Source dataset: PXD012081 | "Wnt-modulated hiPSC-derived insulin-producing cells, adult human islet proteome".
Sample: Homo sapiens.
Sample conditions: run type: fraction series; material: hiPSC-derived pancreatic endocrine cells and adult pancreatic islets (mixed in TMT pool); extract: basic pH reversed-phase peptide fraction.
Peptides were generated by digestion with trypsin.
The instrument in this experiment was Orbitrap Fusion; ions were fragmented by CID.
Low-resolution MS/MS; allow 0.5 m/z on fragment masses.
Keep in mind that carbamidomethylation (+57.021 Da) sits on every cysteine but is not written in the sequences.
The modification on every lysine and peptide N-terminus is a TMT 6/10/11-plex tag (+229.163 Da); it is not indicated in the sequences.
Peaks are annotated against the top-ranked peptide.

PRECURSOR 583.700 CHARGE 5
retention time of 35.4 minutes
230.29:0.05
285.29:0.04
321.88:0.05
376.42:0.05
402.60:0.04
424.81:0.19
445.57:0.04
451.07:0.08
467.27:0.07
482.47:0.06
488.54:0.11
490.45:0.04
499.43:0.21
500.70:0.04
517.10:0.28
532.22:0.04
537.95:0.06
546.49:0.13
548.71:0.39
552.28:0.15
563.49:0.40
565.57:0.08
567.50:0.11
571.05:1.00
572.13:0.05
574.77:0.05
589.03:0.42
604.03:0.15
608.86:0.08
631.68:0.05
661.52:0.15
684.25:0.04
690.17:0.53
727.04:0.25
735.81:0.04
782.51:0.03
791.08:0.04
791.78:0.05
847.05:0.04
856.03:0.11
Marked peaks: 376.42: y1+ | 488.54: b8+++ | 546.49: y5++ | 563.49: b3+ | 571.05: y10+++ | 604.03: y6++ | 661.52: y7++ | 690.17: y11+++ | 727.04: y8++ | 856.03: y10++
Proposed sequence: M[Oxidation]ADFHKEEMDDQDKDK [good]
Modified residues: oxidation on M1
Chemical formula: C113[13C]16H204N26[15N]4O41S2
Calculated monoisotopic mass: 2913.4660 Da
Explained intensity: 50%
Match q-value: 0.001
Protein: Thyroid hormone receptor-associated protein 3 (THRAP3, Q9Y2W1)
Location: 422-437
Species: Homo sapiens
Neutral mass: 2913.464 Da
Order not shown by the fragments: M1-D3, F4-H5, Q12-D15